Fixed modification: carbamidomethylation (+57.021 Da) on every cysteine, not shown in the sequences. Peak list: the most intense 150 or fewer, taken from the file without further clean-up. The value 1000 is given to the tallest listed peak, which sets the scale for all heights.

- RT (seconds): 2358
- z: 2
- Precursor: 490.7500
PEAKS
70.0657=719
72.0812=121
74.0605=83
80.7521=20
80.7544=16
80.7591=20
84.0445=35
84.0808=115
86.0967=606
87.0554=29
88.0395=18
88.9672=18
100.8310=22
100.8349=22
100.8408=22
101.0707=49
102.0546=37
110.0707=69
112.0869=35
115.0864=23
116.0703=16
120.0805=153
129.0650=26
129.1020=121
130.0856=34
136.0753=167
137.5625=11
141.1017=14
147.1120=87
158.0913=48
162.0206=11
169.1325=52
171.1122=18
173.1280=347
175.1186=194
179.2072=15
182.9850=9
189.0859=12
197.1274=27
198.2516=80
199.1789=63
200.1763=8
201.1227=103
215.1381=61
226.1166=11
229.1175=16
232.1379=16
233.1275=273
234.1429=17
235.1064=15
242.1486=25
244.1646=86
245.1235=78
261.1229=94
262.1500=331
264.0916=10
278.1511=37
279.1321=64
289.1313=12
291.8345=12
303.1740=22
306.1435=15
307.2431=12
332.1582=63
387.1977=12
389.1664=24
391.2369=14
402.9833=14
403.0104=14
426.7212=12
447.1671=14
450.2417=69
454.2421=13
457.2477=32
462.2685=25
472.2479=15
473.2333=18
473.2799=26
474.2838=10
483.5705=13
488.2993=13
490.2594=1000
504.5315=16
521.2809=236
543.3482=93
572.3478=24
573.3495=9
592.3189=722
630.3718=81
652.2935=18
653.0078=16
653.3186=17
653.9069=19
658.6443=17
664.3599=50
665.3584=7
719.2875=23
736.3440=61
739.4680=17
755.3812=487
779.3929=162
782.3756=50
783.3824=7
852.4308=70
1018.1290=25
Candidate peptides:
1) GAPYAAFAGR (firm, 99%)
Modifications: none | Formula: C45H65N13O12 | Calculated monoisotopic mass: 979.4876 Da | Intensity explained: 41% | Cleavages seen: 8 of 9 | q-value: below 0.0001 | Protein match: Putative membrane associated progesterone receptor (G4V9R2) | Position in protein: 100-109 | Protein's organism: Schistosoma mansoni
Peak labels:
592.3189 → y6
70.0657 → imm(P)
755.3812 → y7
233.1275 → int(PY-CO)
521.2809 → y5
175.1186 → y1
136.0753 → imm(Y)
120.0805 → imm(F)
261.1229 → int(PY)
852.4308 → y8
450.2417 → y4
332.1582 → int(APY)
101.0707 → a2
158.0913 → y1-NH3
112.0869 → imm(R-NH3)
129.0650 → b2
303.1740 → y3
232.1379 → y2
235.1064 → int(YA)
306.1435 → int(YAA)
426.7212 → y8++
226.1166 → b3

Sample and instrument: Organism of origin: Schistosoma mansoni. Conditions of this sample: material: esophageal fragment of adult worm; time: adult, 45 days after mouse infection. Proteins were subjected to digestion with trypsin. The spectra were recorded on Q Exactive HF.